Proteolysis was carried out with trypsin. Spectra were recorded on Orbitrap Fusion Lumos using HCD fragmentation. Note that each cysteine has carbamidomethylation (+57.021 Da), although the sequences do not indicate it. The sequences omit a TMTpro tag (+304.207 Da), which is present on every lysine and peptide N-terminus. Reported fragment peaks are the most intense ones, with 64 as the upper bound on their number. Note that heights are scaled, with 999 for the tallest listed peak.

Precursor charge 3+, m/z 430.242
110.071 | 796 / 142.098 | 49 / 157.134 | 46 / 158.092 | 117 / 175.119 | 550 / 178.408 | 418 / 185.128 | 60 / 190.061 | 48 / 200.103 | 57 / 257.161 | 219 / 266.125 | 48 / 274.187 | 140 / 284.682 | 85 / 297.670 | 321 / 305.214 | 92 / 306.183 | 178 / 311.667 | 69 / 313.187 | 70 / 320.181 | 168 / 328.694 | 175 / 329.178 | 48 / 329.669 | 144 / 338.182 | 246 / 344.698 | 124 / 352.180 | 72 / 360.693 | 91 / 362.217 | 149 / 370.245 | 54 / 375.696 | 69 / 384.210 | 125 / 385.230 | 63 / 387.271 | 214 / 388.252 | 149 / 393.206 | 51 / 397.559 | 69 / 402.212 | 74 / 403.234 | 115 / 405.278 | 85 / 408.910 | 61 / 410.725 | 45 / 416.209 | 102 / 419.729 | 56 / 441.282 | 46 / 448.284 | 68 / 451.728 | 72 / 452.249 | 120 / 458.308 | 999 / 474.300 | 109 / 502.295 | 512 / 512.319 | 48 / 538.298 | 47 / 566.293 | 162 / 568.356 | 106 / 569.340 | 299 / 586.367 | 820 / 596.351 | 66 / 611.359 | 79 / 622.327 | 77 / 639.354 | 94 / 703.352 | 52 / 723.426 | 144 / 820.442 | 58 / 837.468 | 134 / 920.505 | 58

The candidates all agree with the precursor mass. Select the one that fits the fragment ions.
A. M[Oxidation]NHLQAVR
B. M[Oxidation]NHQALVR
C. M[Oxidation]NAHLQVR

B

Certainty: confident, 99%
What each peak is: {"458.31": "y4", "586.37": "y5", "110.07": "H immonium", "175.12": "y1", "502.30": "b2-CH4SO", "569.34": "y5-NH3", "257.16": "y2-NH3", "387.27": "y3", "566.29": "b2", "362.22": "y6++", "723.43": "y6", "274.19": "y2", "837.47": "y7", "452.25": "b1", "158.09": "y1-NH3", "416.21": "b4++", "639.35": "b3-CH4SO", "305.21": "cleaved tag", "352.18": "b3++", "451.73": "b5++", "313.19": "internal-QAL", "408.91": "parent-CH4SO+++", "185.13": "internal-AL", "820.44": "y7-NH3", "200.10": "internal-QA", "370.25": "y3-NH3", "703.35": "b3", "266.13": "internal-HQ", "538.30": "a2", "441.28": "y4-NH3", "157.13": "internal-AL-CO", "410.73": "y7-NH3++"}